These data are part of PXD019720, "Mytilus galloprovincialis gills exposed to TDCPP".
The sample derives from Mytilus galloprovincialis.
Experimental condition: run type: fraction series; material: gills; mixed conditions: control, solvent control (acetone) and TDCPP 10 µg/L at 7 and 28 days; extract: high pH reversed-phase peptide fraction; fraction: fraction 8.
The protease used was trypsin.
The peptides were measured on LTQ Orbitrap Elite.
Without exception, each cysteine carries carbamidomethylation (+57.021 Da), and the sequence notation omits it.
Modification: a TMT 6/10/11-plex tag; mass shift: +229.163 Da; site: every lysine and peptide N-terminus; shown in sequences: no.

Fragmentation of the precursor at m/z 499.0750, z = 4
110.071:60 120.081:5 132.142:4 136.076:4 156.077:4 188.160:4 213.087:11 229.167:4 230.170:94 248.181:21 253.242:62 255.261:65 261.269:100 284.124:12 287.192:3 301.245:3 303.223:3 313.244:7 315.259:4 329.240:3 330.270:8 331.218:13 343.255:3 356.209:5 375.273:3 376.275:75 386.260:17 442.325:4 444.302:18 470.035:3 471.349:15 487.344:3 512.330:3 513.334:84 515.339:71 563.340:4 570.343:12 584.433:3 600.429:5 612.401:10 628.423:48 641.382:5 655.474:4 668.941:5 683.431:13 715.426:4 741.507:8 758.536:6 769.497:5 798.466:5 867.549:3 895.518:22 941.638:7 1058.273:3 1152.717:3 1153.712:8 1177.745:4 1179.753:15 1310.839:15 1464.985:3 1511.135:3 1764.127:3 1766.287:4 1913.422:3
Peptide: TLAIIKPDAVHK [very high]
Modifications: only the fixed ones; Calculated monoisotopic mass: 1992.2704 Da; Precursor mass error: +0.2 ppm; Share of listed intensity explained: 59%; Backbone bonds with an ion: 11 of 11; Source protein: Nucleoside diphosphate kinase homolog 5 (MGAL_10B026190, A0A8B6DBB7); Position in protein: 20-31; Order taken from the database: none
Ions assigned: 376.275 = y1+; 513.334 = y2+; 612.401 = y3+; 798.466 = y5+; 895.518 = y6+; 331.218 = b1+; 444.302 = b2+; 515.339 = b3+; 628.423 = b4+; 741.507 = b5+; 1310.839 = b8+; 303.223 = a1+; 487.344 = a3+; 600.429 = a4+; 213.087 = int(PD); 284.124 = int(PDA); 471.349 = int(IK); 570.343 = int(KPD); 584.433 = int(IIK); 641.382 = int(KPDA); 655.474 = int(AIIK); 683.431 = int(IKPD); 110.071 = immonium H; 230.170 = cleaved tag